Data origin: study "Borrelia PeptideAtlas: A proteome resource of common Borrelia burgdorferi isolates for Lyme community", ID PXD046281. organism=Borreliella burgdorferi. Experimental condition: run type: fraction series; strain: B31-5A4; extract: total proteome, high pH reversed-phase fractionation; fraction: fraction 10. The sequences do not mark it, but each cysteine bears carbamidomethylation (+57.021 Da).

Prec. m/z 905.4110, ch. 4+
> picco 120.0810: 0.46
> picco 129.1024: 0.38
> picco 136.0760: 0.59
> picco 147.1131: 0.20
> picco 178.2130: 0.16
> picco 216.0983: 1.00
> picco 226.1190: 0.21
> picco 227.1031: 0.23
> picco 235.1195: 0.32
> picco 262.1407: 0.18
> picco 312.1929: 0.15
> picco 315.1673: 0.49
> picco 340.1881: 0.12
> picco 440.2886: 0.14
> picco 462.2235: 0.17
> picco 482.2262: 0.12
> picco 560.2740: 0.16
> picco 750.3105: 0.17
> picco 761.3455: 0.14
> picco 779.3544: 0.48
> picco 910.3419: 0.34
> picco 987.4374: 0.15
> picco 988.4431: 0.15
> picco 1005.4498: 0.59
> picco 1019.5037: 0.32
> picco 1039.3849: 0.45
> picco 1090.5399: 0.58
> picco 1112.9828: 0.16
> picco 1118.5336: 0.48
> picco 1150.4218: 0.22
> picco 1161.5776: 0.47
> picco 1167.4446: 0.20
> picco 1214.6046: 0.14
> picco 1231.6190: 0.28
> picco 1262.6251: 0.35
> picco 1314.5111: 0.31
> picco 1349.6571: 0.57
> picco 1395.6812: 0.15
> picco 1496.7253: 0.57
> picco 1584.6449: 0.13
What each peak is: no ion series assigned
Peptide call: no confident match
Observed mass: 3617.615 Da